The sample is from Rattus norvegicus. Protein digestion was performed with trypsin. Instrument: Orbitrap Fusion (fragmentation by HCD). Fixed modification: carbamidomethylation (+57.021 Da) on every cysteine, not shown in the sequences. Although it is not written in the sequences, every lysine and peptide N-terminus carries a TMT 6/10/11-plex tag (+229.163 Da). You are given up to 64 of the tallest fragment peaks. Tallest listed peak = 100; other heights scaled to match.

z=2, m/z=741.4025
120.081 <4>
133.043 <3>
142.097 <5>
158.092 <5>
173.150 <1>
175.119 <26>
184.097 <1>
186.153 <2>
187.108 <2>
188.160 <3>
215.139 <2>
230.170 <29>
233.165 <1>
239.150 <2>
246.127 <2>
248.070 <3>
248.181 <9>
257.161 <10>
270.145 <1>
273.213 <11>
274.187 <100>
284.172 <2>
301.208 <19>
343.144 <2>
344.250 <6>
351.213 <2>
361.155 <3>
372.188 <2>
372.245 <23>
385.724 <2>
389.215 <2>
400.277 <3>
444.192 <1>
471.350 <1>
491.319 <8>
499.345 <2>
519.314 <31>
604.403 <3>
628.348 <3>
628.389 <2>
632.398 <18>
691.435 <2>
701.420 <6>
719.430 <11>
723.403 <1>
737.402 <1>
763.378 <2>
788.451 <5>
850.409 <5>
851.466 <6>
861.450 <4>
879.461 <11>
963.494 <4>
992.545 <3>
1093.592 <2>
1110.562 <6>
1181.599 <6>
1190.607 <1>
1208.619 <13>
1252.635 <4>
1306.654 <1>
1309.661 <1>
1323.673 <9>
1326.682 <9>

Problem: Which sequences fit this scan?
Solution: AAFLSCLTDVR (almost certain)

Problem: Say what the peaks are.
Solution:
* 120.08 = imm. F
* 133.04 = imm. C(cam)
* 158.09 = y1-17
* 175.12 = y1
* 215.14 = int. LT
* 230.17 = tag ion
* 248.07 = int. SC
* 257.16 = y2-17
* 273.21 = a1
* 274.19 = y2
* 301.21 = b1
* 343.14 = int. LSC-18
* 344.25 = a2
* 361.16 = int. LSC
* 372.19 = y3-17
* 372.25 = b2
* 389.22 = y3
* 491.32 = a3
* 519.31 = b3
* 604.40 = a4
* 632.40 = b4
* 691.44 = a5
* 701.42 = b5-18
* 719.43 = b5
* 763.38 = y6
* 850.41 = y7
* 851.47 = a6
* 861.45 = b6-18
* 879.46 = b6
* 963.49 = y8
* 992.55 = b7
* 1093.59 = b8
* 1110.56 = y9
* 1181.60 = y10
* 1190.61 = b9-18
* 1208.62 = b9

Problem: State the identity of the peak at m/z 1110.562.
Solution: The m/z 1110.562 peak is y9, meaning the last 9 residues (FLSCLTDVR), charge 1+.